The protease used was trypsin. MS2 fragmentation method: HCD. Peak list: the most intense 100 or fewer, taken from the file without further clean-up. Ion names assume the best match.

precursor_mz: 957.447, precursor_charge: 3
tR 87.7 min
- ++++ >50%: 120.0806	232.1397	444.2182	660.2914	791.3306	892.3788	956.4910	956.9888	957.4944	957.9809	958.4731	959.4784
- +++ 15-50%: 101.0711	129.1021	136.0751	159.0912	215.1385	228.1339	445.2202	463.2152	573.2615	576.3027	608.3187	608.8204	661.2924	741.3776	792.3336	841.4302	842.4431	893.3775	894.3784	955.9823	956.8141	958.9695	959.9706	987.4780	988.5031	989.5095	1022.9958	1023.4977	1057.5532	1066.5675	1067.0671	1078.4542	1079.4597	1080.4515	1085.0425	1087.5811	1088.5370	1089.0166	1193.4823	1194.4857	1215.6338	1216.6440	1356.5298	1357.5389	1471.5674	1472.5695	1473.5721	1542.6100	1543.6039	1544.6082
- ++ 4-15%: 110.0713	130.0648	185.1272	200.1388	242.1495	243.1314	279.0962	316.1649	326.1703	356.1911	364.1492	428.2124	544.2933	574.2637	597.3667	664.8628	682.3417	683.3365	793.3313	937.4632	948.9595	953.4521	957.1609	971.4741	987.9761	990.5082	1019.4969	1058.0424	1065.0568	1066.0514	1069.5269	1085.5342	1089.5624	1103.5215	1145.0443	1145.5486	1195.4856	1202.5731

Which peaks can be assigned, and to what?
[(101.0711, "immonium Q"), (120.0806, "immonium F"), (136.0751, "immonium Y"), (159.0912, "immonium W"), (185.1272, "int. LA"), (200.1388, "a2"), (228.1339, "b2"), (232.1397, "y2"), (242.1495, "int. QL"), (279.0962, "int. DY"), (356.1911, "b3"), (428.2124, "int. QLAD"), (444.2182, "y4"), (445.2202, "y4 iso1"), (463.2152, "int. LADY"), (544.2933, "b9^2"), (573.2615, "y5"), (574.2637, "y5 iso1"), (597.3667, "b5"), (608.3187, "b10^2"), (608.8204, "b10^2 iso1"), (660.2914, "y6"), (661.2924, "y6 iso1"), (664.8628, "b11^2"), (791.3306, "y7"), (792.3336, "y7 iso1"), (793.3313, "y7 iso2"), (841.4302, "b7"), (892.3788, "y8"), (893.3775, "y8 iso1"), (894.3784, "y8 iso2"), (971.4741, "b8-NH3"), (988.5031, "b8"), (989.5095, "b8 iso1"), (990.5082, "b8 iso2"), (1078.4542, "y9"), (1079.4597, "y9 iso1"), (1087.5811, "b9"), (1193.4823, "y10"), (1194.4857, "y10 iso1"), (1195.4856, "y10 iso2"), (1215.6338, "b10"), (1216.6440, "b10 iso1"), (1356.5298, "y11"), (1357.5389, "y11 iso1"), (1471.5674, "y12"), (1472.5695, "y12 iso1"), (1473.5721, "y12 iso2"), (1542.6100, "y13"), (1543.6039, "y13 iso1"), (1544.6082, "y13 iso2")]

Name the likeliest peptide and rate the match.
1. LNQKIDEFVQLADYDWTMSEPDGR	firm, 99%